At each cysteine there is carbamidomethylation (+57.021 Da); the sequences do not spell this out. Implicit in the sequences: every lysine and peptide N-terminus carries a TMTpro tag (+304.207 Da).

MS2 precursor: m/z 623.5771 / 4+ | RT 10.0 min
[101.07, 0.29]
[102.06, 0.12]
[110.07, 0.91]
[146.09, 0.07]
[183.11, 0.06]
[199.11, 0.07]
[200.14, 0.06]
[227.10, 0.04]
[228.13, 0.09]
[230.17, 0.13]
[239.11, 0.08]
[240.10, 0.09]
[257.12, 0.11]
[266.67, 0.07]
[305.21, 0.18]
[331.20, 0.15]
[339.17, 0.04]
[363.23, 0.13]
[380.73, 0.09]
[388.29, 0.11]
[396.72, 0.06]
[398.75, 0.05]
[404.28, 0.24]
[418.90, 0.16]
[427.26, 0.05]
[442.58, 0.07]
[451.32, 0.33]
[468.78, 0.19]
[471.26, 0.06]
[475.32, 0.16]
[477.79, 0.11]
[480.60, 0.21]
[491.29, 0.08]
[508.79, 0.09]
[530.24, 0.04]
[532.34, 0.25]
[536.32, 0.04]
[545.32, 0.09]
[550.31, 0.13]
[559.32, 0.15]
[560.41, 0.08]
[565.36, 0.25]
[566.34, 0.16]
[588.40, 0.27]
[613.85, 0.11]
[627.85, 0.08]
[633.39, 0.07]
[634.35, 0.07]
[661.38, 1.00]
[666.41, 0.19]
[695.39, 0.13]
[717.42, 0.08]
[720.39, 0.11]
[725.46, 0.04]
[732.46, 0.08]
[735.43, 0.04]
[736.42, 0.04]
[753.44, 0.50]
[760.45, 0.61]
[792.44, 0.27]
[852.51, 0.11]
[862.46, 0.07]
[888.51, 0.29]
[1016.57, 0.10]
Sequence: LGIHAGTYHANMEPEDK [confident, 99%]
Modifications: only the fixed ones; Formula: C97[13C]14H173N25[15N]4O33S; Mass error: -1.2 ppm; Bonds covered: 14 of 16; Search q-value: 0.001; Protein: ATP-dependent DNA helicase Q1 (Recql, Q9Z129); Taxon: Mus musculus; Order not shown by the fragments: L1-G2, M12-E13
Peak identities: [(110.07, "imm H"), (451.32, "y1"), (588.40, "b3"), (792.44, "y4"), (480.60, "b11+++"), (468.78, "b7-H2O++"), (305.21, "cleaved tag"), (418.90, "b9+++"), (475.32, "b2"), (566.34, "y2"), (559.32, "b8++"), (550.31, "b8-H2O++"), (695.39, "y3"), (363.23, "b4++"), (102.06, "imm E"), (720.39, "b11++"), (477.79, "b7++"), (627.85, "b9++"), (560.41, "a3"), (442.58, "b10+++"), (396.72, "y4++"), (427.26, "b6++"), (398.75, "b5++"), (725.46, "b4")]

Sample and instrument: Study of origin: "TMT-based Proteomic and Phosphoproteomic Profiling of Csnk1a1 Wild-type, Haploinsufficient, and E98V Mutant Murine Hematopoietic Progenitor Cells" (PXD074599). The sample was prepared from Mus musculus. Sample details: material: hematopoietic progenitor cells; extract: total proteome; mixed genotypes: Csnk1a1 wild type, heterozygous floxed, haploinsufficient, E98V mutant; fraction: 28. Peptides were produced with trypsin as the protease. Data were collected with HCD fragmentation on Orbitrap Exploris 480.